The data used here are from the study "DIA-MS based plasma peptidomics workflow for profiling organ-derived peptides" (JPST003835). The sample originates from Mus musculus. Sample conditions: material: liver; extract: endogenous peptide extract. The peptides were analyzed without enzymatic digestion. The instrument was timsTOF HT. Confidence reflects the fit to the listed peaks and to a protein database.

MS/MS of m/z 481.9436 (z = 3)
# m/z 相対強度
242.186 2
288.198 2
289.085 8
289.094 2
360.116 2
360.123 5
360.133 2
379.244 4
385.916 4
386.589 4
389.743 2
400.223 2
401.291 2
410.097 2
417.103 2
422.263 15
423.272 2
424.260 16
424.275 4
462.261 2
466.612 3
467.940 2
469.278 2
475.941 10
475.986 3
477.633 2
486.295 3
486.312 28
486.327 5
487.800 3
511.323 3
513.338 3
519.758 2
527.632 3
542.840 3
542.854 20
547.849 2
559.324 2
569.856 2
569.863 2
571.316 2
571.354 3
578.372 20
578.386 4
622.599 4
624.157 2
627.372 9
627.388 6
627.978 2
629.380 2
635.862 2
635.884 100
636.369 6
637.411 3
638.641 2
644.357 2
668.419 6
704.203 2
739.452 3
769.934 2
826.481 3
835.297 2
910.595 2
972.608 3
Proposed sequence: [Acetyl]-MDALKSAGRALIR
Probability correct: 0.99
Molecular formula: C61H110N20O18S; Calculated mass: 1442.8028 Da; Explained intensity: 65%; Cleavages seen: 6 of 12; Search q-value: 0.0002; Protein: Low density lipoprotein receptor adapter protein 1 (Ldlrap1, Q8C142); Residues the ladder does not order: S6-A10, L11-R13
Peak labels:
- 242.186: internal LK
- 289.085: b2
- 360.123: b3
- 385.916: y11^3
- 401.291: y3
- 422.263: y8^2
- 424.260: y12^3
- 475.941: precursor-H2O^3
- 486.312: y9^2
- 542.854: y10^2
- 569.856: y11-NH3^2
- 578.372: y11^2
- 627.372: y12-NH3^2
- 635.884: y12^2
- 668.419: y6-NH3
- 739.452: y7-NH3